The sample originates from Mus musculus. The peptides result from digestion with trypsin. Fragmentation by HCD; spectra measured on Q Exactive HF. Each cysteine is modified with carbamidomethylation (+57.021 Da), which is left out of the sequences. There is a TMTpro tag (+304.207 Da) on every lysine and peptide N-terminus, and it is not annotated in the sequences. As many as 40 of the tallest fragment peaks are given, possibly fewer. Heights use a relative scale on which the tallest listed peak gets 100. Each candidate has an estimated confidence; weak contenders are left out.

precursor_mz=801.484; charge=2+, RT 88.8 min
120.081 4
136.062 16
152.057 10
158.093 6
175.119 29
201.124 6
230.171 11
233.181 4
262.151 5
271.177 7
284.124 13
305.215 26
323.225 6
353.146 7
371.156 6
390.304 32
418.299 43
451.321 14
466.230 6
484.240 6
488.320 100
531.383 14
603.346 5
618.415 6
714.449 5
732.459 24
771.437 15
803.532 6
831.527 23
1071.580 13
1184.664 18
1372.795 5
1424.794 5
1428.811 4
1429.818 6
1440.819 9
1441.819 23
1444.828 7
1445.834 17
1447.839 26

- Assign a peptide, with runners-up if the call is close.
  IISNVPADSLIR
Estimated probability: 99%

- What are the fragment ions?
  175.119: y1+ | 488.320: y4+ | 603.346: y5+ | 771.437: y7+ | 1071.580: y10+ | 1184.664: y11+ | 418.299: b1+ | 531.383: b2+ | 618.415: b3+ | 732.459: b4+ | 831.527: b5+ | 158.093: y1-NH3+ | 271.177: y2-NH3+ | 714.449: b4-H2O+ | 390.304: a1+ | 803.532: a5+ | 201.124: internal-IS | 284.124: internal-PAD | 371.156: internal-PADS | 484.240: internal-PADSL | 305.215: intact tag

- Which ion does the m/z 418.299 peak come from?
  At m/z 418.299 the ion is b1+, which denotes the first residue (I), charge 1+.